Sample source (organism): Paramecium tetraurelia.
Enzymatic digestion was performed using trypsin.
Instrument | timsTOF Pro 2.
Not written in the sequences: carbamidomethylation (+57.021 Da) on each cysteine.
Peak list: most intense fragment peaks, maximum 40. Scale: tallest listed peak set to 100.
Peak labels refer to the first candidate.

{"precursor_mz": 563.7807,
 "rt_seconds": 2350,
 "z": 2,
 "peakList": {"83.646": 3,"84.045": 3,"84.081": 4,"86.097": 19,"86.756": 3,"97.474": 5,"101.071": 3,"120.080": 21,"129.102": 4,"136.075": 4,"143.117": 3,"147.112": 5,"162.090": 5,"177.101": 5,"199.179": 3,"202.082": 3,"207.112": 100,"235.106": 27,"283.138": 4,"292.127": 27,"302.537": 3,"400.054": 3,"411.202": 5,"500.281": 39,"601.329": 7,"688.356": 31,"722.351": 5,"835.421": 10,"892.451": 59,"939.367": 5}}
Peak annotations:
* 147.112 = y1+
* 500.281 = y5+
* 601.329 = y6+
* 688.356 = y7+
* 835.421 = y8+
* 892.451 = y9+
* 235.106 = b2+
* 292.127 = b3+
* 129.102 = y1-H2O+
* 207.112 = a2+
* 283.138 = internal-PGQ
* 84.045 = imm. Q-NH3
* 84.081 = imm. K-NH3
* 101.071 = imm. Q
* 120.080 = imm. F
Top hit: SFGFSTPGQAK, probability 0.99
Modified residues: none; Theoretical neutral mass: 1125.5455 Da; Precursor error: +1.2 ppm; Share of listed intensity explained: 83%; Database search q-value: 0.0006; Precursor neutral mass: 1125.547 Da; Stretches of unproven order: S1-F2, P7-A10